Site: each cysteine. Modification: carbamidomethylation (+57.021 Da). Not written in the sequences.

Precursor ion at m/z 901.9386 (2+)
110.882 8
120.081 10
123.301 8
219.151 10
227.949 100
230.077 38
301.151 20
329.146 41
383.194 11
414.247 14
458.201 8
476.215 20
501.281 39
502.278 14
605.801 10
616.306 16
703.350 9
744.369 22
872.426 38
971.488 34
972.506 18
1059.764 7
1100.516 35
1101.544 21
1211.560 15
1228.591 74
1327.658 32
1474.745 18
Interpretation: DGGVFVQEVQQDSPAAR
Estimated probability: 0.99
Next best: none in contention
Error: +1.8 ppm
Matched intensity: 71%
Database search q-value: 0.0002
Source protein: Neuroblast differentiation-associated protein AHNAK isoform X1 (Ahnak, A0AAX6SEY2)
Location: 30-46
Measured neutral mass: 1801.863 Da
Order taken from the database: D1-G3, P14-R17
Assigned peaks: 120.081 = F immonium | 230.077 = b3 | 301.151 = a4 | 329.146 = b4 | 414.247 = y4 | 458.201 = b5-H2O | 476.215 = b5 | 501.281 = y5 | 605.801 = y11-H2O++ | 616.306 = y6 | 703.350 = b7 | 744.369 = y7 | 872.426 = y8 | 971.488 = y9 | 1100.516 = y10 | 1211.560 = y11-NH3 | 1228.591 = y11 | 1327.658 = y12 | 1474.745 = y13

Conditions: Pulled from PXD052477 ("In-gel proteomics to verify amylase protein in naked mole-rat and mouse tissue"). The study's record names Mus musculus and Heterocephalus glaber. Sample details: extract: in-gel tryptic digest. The peptides result from digestion with trypsin. Acquisition: HCD on Orbitrap Exploris 480.